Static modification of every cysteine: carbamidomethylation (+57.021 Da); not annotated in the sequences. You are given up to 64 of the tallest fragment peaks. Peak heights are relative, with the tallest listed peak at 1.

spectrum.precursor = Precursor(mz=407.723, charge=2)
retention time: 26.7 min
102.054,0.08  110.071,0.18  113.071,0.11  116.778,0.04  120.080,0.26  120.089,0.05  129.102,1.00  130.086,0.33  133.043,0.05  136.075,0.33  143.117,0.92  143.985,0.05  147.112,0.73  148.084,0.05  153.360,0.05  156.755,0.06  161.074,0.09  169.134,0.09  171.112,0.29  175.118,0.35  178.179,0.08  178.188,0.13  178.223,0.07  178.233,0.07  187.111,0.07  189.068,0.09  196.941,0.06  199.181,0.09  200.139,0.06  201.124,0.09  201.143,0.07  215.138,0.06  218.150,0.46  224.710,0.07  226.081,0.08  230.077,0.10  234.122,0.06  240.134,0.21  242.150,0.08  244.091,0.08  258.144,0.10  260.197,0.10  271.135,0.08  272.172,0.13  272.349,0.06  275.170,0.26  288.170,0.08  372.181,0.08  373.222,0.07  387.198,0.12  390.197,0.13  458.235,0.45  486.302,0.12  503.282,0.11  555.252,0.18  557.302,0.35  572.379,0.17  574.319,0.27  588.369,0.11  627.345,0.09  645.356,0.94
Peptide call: TVGVADPR (0.99)
Modifications: none; Chemical formula: C34H59N11O12; Calculated monoisotopic mass: 813.4345 Da; Intensity explained: 16%; Bonds covered: 6 of 7; Protein's organism: Homo sapiens; Precursor neutral mass: 813.431 Da; Termini: one end was not made by the enzyme
Peak labels: 458.235 = y4, 175.118 = y1, 557.302 = y5, 240.134 = b3-H2O, 272.172 = y2, 387.198 = y3, 258.144 = b3, 201.124 = b2

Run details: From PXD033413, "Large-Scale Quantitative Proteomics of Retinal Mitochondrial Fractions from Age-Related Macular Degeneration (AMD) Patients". The sample was taken from Homo sapiens. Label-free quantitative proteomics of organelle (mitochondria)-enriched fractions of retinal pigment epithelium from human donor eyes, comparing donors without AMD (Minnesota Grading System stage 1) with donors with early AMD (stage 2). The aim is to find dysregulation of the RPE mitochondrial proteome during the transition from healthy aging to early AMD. Enzyme used for proteolysis: trypsin. The instrument was Orbitrap Fusion Lumos.